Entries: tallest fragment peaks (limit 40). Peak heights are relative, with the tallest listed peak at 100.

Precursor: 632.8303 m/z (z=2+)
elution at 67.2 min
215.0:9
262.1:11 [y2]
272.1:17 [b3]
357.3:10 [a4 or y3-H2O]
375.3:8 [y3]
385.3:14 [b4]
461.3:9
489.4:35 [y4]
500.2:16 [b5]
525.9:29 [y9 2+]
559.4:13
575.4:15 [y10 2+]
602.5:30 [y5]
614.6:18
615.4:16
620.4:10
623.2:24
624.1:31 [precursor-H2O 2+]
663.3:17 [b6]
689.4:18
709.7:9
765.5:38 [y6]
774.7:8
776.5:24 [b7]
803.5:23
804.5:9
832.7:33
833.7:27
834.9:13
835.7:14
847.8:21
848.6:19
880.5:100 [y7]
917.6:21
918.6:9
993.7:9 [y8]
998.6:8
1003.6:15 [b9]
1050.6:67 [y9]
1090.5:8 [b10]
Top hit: DVGLDYLNLSR
Match confidence: 99%
Theoretical neutral mass: 1263.6459 Da; Explained intensity: 60%; Protein match: UvrABC system protein A (uvrA, Q180Q9); Protein's organism: Clostridioides difficile; Measured neutral mass: 1263.646 Da

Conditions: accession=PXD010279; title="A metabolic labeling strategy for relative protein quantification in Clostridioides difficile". Taxon: Clostridioides difficile 630. The proteins were cleaved with trypsin. Fragmentation was carried out by CID, with LTQ Orbitrap Velos as the instrument. Fragments were measured at unit resolution, so match them within 0.5 m/z.